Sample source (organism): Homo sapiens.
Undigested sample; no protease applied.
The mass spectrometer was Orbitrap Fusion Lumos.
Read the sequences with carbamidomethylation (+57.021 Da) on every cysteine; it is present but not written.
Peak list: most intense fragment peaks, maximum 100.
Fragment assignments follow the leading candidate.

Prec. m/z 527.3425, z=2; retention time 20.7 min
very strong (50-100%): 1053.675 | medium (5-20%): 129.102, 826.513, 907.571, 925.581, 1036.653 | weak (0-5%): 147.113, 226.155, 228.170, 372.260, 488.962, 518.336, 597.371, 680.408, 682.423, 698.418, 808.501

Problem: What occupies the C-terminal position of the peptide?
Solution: Lysine [K].

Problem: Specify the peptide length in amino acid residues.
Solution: Its length is 9 residues.

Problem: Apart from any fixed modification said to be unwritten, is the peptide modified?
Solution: No modifications to list.

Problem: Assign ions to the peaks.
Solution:
147.113 y1 +K
372.260 y3 +PK
597.371 y5 +PQ
698.418 y6 +T
826.513 y7 +K
925.581 y8 +V
228.170 b2 +KV
682.423 b6
907.571 b8 +PK
129.102 y1-H2O
680.408 y6-H2O
808.501 y7-H2O
518.336 p-H2O^2
1053.675 p

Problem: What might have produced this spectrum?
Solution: KVKTPQPKK
Certainty: high